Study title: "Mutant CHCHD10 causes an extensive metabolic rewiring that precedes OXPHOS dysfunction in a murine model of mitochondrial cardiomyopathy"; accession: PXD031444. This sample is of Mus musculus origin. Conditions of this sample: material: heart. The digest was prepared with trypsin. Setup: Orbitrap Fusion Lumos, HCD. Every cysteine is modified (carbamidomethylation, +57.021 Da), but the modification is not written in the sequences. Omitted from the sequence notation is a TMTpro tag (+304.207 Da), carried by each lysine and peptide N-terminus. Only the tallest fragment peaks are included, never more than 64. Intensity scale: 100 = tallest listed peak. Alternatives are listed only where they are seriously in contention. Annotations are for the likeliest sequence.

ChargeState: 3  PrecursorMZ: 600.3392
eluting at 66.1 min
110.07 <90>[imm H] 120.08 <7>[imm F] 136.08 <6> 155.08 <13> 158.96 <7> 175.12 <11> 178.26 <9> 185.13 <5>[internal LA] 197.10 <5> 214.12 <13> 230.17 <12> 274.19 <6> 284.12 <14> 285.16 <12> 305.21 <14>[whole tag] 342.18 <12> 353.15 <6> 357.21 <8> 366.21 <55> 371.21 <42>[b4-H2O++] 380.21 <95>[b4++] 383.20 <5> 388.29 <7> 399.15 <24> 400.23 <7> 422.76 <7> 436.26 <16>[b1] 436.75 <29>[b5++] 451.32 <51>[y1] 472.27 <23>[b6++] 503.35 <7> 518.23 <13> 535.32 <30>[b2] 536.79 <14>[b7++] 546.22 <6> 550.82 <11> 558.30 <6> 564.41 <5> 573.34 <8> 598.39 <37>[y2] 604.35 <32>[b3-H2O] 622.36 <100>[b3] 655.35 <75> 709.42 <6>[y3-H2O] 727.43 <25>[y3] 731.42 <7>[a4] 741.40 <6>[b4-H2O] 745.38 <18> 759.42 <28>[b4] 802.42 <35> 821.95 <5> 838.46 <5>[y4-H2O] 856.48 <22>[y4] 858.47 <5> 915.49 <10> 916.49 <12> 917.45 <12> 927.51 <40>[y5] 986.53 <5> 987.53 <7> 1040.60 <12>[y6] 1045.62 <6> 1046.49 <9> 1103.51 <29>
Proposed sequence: MVSHLAEEFK, 0.99
Modifications: only the fixed ones; Elemental formula: C69[13C]14H133N15[15N]4O22S; Mass error: +0.7 ppm; Intensity explained: 59%; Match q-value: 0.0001; Order taken from the database: none